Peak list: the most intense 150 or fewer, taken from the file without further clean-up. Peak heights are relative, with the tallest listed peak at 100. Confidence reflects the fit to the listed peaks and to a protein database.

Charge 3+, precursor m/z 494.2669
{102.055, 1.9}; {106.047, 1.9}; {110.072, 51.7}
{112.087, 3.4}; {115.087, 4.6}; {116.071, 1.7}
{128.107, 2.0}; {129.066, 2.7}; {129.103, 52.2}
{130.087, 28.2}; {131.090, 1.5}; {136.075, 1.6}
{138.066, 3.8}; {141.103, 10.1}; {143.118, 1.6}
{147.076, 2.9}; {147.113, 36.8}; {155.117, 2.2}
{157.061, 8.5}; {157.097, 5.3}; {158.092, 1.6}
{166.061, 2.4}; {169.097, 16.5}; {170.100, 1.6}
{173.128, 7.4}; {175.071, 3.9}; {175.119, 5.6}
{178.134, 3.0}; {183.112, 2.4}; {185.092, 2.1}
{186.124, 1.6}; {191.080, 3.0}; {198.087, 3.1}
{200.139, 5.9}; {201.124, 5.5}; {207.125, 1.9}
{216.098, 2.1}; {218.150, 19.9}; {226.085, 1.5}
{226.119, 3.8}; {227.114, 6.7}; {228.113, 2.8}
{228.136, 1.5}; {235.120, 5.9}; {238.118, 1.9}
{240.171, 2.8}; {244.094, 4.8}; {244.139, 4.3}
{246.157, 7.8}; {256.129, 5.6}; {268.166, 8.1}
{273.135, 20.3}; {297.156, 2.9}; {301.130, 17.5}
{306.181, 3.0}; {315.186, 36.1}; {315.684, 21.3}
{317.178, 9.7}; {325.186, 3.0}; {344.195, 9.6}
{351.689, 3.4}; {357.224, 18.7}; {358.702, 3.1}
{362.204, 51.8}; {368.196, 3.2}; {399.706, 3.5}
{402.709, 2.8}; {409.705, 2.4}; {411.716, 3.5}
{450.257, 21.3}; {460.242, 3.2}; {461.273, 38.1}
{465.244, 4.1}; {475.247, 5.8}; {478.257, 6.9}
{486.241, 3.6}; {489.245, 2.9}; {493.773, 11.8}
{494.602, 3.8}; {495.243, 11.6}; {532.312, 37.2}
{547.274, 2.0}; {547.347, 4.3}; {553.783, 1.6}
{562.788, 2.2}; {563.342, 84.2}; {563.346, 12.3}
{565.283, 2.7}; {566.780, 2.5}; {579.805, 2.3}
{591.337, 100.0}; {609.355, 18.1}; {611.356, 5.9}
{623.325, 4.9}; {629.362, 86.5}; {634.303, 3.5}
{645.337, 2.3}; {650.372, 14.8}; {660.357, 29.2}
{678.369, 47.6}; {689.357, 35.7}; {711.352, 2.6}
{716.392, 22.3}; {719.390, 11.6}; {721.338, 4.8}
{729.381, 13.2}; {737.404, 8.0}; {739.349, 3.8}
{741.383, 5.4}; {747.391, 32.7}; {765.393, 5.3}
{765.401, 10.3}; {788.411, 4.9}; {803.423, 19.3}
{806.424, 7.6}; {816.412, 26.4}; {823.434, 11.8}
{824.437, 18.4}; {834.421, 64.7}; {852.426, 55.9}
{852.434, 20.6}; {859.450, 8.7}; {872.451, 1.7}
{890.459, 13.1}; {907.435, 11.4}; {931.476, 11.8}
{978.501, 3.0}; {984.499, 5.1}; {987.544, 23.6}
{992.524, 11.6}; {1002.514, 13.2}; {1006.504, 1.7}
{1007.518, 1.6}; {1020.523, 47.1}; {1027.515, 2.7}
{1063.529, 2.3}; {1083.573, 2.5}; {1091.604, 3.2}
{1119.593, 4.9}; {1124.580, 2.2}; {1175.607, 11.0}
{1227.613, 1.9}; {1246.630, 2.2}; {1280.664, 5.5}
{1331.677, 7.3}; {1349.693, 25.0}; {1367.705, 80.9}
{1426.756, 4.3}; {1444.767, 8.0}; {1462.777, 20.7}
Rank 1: ISRPHSSSPAVGSAK
Confidence: firm, 99%
Could also be: none
Elemental formula: C62H105N21O21
Error: -0.3 ppm
Backbone bonds with an ion: 13 of 14
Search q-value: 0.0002
Protein match: Multifunctional 2-oxoglutarate metabolism enzyme (kgd, A0ABY3YYC2)
Peak labels: 591.337 [b5] | 629.362 [y7] | 563.342 [a5] | 1367.705 [y14] | 834.421 [b8-H2O] | 129.103 [y1-H2O] | 362.204 [y4] | 110.072 [imm. H] | 678.369 [b6] | 1020.523 [b10] | 461.273 [y5] | 532.312 [y6] | 147.113 [y1] | 315.186 [y7++] | 747.391 [b7-H2O] | 660.357 [b6-H2O] | 130.087 [y1-NH3] | 1349.693 [y14-H2O] | 716.392 [y8] | 315.684 [y7++ 13C] | 852.434 [b8] | 218.150 [y2] | 803.423 [y9] | 357.224 [b3] | 824.437 [a8] | 169.097 [int. PA] | 650.372 [a6] | 1002.514 [b10-H2O] | 890.459 [y10] | 931.476 [b9-H2O] | 992.524 [a10] | 765.401 [b7] | 141.103 [int. PA-CO] | 344.195 [y4-H2O] | 157.061 [int. SS-H2O] | 268.166 [int. PAV] | 737.404 [a7] | 173.128 [a2] | 235.120 [int. PH] | 200.139 [y2-H2O] | 611.356 [y7-H2O] | 475.247 [b9++] | 256.129 [int. SPA] | 1280.664 [y13] | 201.124 [b2] | 157.097 [int. VG] | 1119.593 [b11] | 623.325 [b13-H2O++] | 244.139 [int. SR] | 175.071 [int. SS] | 112.087 [imm. R-NH3] | 1091.604 [a11] | 198.087 [int. GSA-H2O] | 358.702 [y8++] | 306.181 [y7-H2O++] | 325.186 [int. PAVG] | 147.076 [int. SS-CO] | 1027.515 [y11] | 183.112 [b2-H2O] | 579.805 [b12-H2O++] | 562.788 [y12++] | 1124.580 [y12] | 1246.630 [b13-NH3] | 185.092 [int. SP] | 216.098 [int. GSA] | 238.118 [int. SPA-H2O] | 207.125 [int. PH-CO] | 872.451 [y10-H2O] | 553.783 [y12-H2O++] | 170.100 [int. PA 13C] | 131.090 [y1-NH3 13C] | 228.136 [int. AVG]

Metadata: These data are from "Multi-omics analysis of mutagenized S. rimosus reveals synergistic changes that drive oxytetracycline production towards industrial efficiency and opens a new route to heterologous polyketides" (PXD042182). Sample from Streptomyces rimosus subsp. rimosus. Experimental condition: material: cells. The protease here was trypsin. Recorded on Q Exactive HF. The software merged each recognised isotope cluster into one peak at charge 1.